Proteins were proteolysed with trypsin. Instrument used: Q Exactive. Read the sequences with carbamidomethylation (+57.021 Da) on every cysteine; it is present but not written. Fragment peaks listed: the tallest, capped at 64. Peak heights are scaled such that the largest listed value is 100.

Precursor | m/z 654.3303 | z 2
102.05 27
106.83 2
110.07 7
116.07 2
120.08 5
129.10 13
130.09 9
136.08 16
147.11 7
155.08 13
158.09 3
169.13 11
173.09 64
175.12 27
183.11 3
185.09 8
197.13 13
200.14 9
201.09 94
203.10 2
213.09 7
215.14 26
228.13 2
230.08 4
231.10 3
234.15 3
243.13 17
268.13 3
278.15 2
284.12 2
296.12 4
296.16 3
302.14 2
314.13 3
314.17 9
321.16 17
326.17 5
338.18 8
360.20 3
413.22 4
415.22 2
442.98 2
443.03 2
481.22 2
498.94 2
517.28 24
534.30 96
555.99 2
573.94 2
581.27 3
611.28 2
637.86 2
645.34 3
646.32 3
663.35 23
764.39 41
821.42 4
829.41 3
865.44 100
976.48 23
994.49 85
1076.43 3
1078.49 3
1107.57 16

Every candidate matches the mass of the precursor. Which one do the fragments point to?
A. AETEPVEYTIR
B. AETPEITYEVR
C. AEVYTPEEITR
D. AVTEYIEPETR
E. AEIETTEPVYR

Final answer: E, AEIETTEPVYR. Matched fragment ions of the b and y series: 4 for A, 4 for B, 3 for C, 1 for D and 10 for E.

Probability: 99%
Peak assignments: {"102.05": "imm. E", "136.08": "imm. Y", "158.09": "y(1)-NH3", "169.13": "internal PV-CO", "173.09": "a(2)", "175.12": "y(1)", "185.09": "internal TT-H2O", "197.13": "internal PV", "201.09": "b(2)", "203.10": "internal TT", "213.09": "internal ET-H2O", "215.14": "internal EI-CO", "231.10": "internal ET", "243.13": "internal EI", "296.16": "b(3)-H2O", "314.17": "b(3)", "321.16": "y(2)-NH3", "326.17": "internal EPV", "338.18": "y(2)", "360.20": "internal PVY", "517.28": "y(4)-NH3", "534.30": "y(4)", "645.34": "y(5)-H2O", "646.32": "y(5)-NH3", "663.35": "y(5)", "764.39": "y(6)", "865.44": "y(7)", "976.48": "y(8)-H2O", "994.49": "y(8)", "1107.57": "y(9)"}